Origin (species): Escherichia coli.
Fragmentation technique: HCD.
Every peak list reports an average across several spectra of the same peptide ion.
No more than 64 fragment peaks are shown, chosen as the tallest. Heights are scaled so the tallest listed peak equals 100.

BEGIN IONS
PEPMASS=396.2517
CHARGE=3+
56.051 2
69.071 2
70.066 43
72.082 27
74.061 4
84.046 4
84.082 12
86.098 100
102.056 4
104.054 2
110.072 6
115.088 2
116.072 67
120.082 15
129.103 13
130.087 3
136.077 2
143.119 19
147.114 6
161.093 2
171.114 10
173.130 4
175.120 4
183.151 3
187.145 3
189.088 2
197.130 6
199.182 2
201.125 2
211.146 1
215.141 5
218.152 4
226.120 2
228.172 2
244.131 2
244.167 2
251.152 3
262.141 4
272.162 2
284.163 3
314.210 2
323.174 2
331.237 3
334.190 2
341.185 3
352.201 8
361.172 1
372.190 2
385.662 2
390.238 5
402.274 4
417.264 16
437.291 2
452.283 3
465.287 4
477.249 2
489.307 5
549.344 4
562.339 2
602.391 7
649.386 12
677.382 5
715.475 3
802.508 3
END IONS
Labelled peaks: 72.082 = immonium V; 74.061 = y1^2; 84.082 = immonium K-NH3; 86.098 = immonium L/I; 129.103 = y1-H2O; 130.087 = y1-NH3; 143.119 = a2; 147.114 = y1; 161.093 = int TS-CO; 171.114 = b2; 173.130 = int SI-CO; 187.145 = int IT-CO; 189.088 = int TS; 197.130 = int IT-H2O; 201.125 = int SI; 215.141 = int IT; 228.172 = int VK; 244.131 = y2-H2O; 262.141 = y2; 272.162 = int GIT; 314.210 = int SIL; 390.238 = y3; 452.283 = y8^2; 489.307 = y4; 602.391 = y5; 715.475 = y6; 802.508 = y7
Candidates, best first: {"LGITSILVKDK": "99%"}
Intensity explained: 52%
Bond coverage: 9 of 10
From protein: Alpha-D-glucose 1-phosphate phosphatase YihX (yihX, P0A8Y3)
Order not fixed by the main ion series: L1-G2